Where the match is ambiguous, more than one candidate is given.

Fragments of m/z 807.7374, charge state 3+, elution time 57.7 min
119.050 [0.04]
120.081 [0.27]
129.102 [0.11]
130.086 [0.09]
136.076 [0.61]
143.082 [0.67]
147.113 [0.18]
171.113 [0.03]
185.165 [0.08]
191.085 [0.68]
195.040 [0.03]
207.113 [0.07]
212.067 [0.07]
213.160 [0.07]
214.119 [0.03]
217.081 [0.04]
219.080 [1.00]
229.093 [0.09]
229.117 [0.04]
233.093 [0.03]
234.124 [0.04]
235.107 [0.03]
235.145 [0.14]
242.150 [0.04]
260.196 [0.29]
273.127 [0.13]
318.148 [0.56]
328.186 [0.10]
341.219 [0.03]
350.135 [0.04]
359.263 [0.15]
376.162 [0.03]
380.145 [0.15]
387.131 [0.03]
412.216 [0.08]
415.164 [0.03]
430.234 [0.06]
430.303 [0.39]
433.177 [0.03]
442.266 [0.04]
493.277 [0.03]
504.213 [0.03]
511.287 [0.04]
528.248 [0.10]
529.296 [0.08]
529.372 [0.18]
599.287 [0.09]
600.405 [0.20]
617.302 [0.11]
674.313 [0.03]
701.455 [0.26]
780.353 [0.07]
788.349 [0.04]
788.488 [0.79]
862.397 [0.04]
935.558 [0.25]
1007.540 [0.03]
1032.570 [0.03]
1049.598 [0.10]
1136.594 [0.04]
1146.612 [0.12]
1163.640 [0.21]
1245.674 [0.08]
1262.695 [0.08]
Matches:
#1 SMVLDAYSEYVNNFSTAVAVLK (prob. 99%)
PTMs: none
Chemical formula: C109H169N25O35S
Theoretical neutral mass: 2420.1934 Da
Error: -1.2 ppm
Matched intensity: 81%
Bond coverage: 15 of 21
Source protein: Rho guanine nucleotide exchange factor 10 (ARHGEF10, O15013)
Precursor neutral mass: 2420.190 Da
Order not shown by the fragments: S1-M2, L4-A6, S8-V11
Peak labels:
120.08  F immonium
129.10  y1-H2O
130.09  y1-NH3
136.08  Y immonium
147.11  y1
171.11  internal AV
185.17  internal VL-CO
191.09  a2
207.11  internal AY-CO
213.16  internal VL
214.12  internal VN
217.08  internal SE
219.08  b2
229.09  internal NN
229.12  internal LD
235.11  internal AY
242.15  internal AVA
260.20  y2
318.15  b3
328.19  internal VLD
341.22  internal AVAV
350.14  internal DAY
359.26  y3
376.16  internal NNF
380.15  internal YSE
430.30  y4
528.25  b5-H2O
529.37  y5
599.29  b6-H2O
600.41  y6
617.30  b6
701.46  y7
780.35  b7
788.49  y8
935.56  y9
1032.57  y10-NH3
1049.60  y10
1146.61  y11-NH3
1163.64  y11
1245.67  y12-NH3

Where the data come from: The analysed material came from Homo sapiens. Digestion: trypsin. The spectra were recorded with HCD fragmentation.